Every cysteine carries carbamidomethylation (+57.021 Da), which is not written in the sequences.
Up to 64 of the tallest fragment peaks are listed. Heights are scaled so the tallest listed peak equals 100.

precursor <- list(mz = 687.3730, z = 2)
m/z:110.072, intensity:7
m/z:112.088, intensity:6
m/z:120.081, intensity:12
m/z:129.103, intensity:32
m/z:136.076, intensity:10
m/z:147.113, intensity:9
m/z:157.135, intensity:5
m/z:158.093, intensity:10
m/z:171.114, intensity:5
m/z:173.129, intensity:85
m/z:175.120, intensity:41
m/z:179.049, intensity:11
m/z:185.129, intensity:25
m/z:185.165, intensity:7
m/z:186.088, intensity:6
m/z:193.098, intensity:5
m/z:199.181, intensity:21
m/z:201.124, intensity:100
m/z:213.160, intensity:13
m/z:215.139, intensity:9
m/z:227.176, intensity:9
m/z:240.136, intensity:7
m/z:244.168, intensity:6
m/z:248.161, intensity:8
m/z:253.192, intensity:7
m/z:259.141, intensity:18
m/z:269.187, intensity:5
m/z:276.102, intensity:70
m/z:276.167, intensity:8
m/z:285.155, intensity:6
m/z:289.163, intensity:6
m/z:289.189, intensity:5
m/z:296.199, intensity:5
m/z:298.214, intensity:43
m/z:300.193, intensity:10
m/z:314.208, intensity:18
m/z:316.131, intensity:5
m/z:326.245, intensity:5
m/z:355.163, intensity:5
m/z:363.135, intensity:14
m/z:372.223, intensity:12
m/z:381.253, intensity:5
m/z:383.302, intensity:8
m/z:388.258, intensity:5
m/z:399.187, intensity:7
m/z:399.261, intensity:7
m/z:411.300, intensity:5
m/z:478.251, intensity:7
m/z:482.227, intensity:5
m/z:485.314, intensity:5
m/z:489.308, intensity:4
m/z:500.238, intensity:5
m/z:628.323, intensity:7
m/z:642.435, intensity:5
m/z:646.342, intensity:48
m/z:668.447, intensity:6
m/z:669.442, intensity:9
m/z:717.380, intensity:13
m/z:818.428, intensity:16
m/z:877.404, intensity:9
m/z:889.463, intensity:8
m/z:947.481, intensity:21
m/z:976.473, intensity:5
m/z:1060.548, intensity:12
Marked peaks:
147.11  y1
248.16  y2
478.25  y4
646.34  y6
717.38  y7
818.43  y8
889.46  y9
201.12  b2
314.21  b3
129.10  y1-H2O
296.20  b3-H2O
173.13  a2
240.14  internal-APA
285.16  internal-LGN
399.19  internal-PATE
500.24  internal-PATET
Shortlist:
#1 SLLGNATAPATETK | fairly high
Molecular formula: C58H100N16O22 | Calculated monoisotopic mass: 1372.7198 Da | Precursor error: +8.5 ppm | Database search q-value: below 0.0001 | Protein: RanBD1 domain-containing protein (NCU06644, Q1K6W4) | Location: 931-944 | Organism: Neurospora crassa | Precursor neutral mass: 1372.731 Da | Order taken from the database: S1-L2, G4-N5, P9-A10, T11-E12

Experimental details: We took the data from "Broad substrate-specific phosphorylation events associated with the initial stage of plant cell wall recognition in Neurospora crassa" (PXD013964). Origin (species): Neurospora crassa. The sample: strain: FGSC 2489; genotype: wild type; medium: Vogel's salts, pre-grown on 2% sucrose; treatment: cellobiose; dose: 0.5%; time: 2 minute. The protease used was trypsin. Spectra were acquired on Q Exactive.